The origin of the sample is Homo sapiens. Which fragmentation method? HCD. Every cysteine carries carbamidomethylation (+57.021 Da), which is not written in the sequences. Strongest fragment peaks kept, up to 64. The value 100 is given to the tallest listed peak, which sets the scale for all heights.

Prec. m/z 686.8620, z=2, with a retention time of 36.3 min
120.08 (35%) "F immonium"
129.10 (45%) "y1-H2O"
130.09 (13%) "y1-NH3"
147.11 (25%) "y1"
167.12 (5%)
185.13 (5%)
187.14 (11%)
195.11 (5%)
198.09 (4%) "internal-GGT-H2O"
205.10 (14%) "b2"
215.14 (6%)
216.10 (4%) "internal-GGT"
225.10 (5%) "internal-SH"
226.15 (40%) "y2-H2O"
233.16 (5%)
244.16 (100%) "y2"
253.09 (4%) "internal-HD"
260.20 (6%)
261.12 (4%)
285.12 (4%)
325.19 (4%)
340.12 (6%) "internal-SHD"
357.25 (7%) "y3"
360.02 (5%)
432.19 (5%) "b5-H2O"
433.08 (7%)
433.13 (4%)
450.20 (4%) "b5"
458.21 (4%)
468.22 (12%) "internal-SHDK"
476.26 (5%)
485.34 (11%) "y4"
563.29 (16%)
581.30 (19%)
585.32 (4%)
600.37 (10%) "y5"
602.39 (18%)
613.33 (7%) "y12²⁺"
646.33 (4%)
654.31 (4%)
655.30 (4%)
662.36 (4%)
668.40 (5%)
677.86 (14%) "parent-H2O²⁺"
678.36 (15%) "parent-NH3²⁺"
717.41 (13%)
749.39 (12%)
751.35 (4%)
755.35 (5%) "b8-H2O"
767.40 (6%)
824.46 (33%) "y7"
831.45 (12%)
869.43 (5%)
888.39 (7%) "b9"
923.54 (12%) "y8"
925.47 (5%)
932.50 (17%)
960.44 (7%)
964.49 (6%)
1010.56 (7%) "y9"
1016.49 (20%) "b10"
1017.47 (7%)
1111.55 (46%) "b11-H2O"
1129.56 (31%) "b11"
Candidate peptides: {"FGGTSVSHDKLPK": 0.99}
PTMs: none | Chemical formula: C61H97N17O19 | Calculated mass: 1371.7147 Da | Precursor error: -3.8 ppm | Intensity explained: 68% | Protein match: Ectoderm-neural cortex protein 1 (ENC1, O14682) | Residues: 449-461 | Protein's organism: Homo sapiens | Observed mass: 1371.709 Da